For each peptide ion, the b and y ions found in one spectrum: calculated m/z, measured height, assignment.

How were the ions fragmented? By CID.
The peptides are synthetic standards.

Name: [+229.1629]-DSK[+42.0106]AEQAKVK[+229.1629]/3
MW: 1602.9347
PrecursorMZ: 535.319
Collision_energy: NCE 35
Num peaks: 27
188.642 5 y1^2+
301.671 7 b3^2+
302.223 13 y3^2+
337.190 11 b4^2+
337.742 4 y4^2+
345.197 6 b1
376.276 79 y1
401.711 21 b5^2+
432.229 3 b2
465.740 5 b6^2+
466.292 7 y6^2+
475.344 100 y2
501.259 34 b7^2+
565.306 4 b8^2+
586.864 4 y8^2+
602.335 32 b3
603.439 47 y3
614.840 22 b9^2+
630.380 12 y9^2+
673.372 27 b4
674.476 30 y4
802.535 32 y5
930.473 15 b6
931.577 7 y6
1001.510 20 b7
1002.615 10 y7
1129.605 2 b8

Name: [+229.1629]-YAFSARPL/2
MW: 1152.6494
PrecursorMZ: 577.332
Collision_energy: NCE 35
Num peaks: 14
229.155 11 y2
385.256 1 y3
393.234 10 b1
456.293 3 y4
463.258 100 b6^2+
464.271 19 b2
511.785 14 b7^2+
543.325 7 y5
611.339 9 b3
690.393 10 y6
698.371 10 b4
761.430 18 y7
769.408 12 b5
925.509 7 b6

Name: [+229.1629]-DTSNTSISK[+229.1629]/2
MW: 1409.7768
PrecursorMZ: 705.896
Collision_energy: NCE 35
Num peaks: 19
332.216 6 y4^2+
345.197 39 b1
376.276 83 y1
446.245 50 b2
463.308 100 y2
483.277 11 y7^2+
533.277 28 b3
533.801 33 y8^2+
576.392 56 y3
647.320 50 b4
663.424 89 y4
748.367 22 b5
764.472 28 y5
835.399 33 b6
878.514 33 y6
948.484 44 b7
965.547 28 y7
1035.516 39 b8
1066.594 56 y8